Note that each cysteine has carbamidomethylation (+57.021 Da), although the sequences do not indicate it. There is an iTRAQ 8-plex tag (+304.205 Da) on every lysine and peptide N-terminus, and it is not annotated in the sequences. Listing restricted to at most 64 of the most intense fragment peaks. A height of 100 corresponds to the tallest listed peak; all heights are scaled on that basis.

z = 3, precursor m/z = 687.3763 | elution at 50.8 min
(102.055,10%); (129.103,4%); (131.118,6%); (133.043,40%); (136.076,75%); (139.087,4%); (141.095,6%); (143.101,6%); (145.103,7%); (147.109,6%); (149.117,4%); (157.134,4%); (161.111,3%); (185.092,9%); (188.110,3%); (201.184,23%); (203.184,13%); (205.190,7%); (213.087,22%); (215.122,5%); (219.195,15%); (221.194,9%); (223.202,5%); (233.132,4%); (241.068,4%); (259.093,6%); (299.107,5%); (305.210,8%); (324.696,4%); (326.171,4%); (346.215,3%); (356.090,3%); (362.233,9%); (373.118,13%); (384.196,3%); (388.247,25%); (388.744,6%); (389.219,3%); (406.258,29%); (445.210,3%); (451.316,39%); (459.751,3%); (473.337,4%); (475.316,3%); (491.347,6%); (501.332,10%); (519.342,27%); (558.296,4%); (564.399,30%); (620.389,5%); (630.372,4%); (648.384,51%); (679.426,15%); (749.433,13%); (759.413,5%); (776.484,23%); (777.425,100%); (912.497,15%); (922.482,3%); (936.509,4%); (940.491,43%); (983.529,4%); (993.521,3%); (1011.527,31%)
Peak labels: 102.055 -> immonium E; 133.043 -> immonium C(cam); 136.076 -> immonium Y; 185.092 -> int PD-CO; 213.087 -> int PD; 259.093 -> int EE; 305.210 -> intact tag; 326.171 -> int PDL; 373.118 -> int CPD; 388.744 -> y4 2+; 406.258 -> b1; 451.316 -> y1; 459.751 -> y5-H2O 2+; 491.347 -> a2; 501.332 -> b2-H2O; 519.342 -> b2; 564.399 -> y2; 620.389 -> a3; 630.372 -> b3-H2O; 648.384 -> b3; 679.426 -> y3; 749.433 -> a4; 759.413 -> b4-H2O; 776.484 -> y4; 777.425 -> b4; 912.497 -> a5; 922.482 -> b5-H2O; 936.509 -> y5; 940.491 -> b5; 983.529 -> a6; 993.521 -> b6-H2O; 1011.527 -> b6
Top hit: TIEEYAICPDLK - very high
PTMs: only the fixed ones
Molecular formula: C78[13C]14H150N20[15N]2O28S
Monoisotopic mass: 2059.1121 Da
Precursor error: -2.4 ppm
Intensity explained: 76%
Cleavages seen: 11 of 11
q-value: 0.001
Protein match: Phosphoglucomutase-1 (Pgm1, P38652)
Location: 153-164

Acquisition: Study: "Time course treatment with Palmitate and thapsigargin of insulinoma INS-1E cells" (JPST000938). The sample is from Rattus rattus. Experimental condition: material: INS-1E insulinoma cells; strain: INS-1E. The digesting enzyme was trypsin. Fragmentation: HCD; instrument: LTQ Orbitrap Velos.